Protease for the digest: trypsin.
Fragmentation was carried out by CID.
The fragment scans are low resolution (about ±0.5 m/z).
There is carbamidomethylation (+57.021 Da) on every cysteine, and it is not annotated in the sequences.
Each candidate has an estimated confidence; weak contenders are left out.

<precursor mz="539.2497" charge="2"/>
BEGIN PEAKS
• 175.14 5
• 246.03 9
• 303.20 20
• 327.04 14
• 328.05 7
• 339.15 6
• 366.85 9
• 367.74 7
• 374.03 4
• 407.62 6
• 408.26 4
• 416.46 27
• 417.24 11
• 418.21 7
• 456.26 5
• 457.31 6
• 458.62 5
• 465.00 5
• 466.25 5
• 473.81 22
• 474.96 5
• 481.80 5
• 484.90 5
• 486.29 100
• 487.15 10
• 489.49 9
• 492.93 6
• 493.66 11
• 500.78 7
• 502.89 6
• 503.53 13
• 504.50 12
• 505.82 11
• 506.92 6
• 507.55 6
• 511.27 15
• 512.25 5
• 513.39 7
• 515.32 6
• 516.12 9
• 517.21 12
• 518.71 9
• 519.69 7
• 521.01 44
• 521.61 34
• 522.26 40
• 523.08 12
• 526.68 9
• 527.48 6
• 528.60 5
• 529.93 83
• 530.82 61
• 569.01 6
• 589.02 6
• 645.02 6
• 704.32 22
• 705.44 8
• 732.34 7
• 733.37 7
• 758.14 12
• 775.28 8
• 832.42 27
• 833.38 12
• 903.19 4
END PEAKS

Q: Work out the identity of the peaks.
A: 175.14 -> y1 | 303.20 -> y3 | 704.32 -> y6 | 832.42 -> y7 | 473.81 -> y8(2+) | 374.03 -> b3 | 775.28 -> b6 | 516.12 -> b4-H2O | 517.21 -> b4-NH3 | 246.03 -> b2 or y2 | 529.93 -> parent-H2O(2+) | 705.44 -> y6+i | 833.38 -> y7+i

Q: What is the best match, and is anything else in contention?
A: MNQCQLGAR
P(correct): 99%

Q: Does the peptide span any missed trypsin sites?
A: Zero.

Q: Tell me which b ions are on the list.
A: b3 and b6.

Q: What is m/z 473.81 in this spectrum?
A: The peak at m/z 473.81 is y8(2+): the last 8 residues (NQCQLGAR), charge 2+.

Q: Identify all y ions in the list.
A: y1, y3, y6, y7 and y8.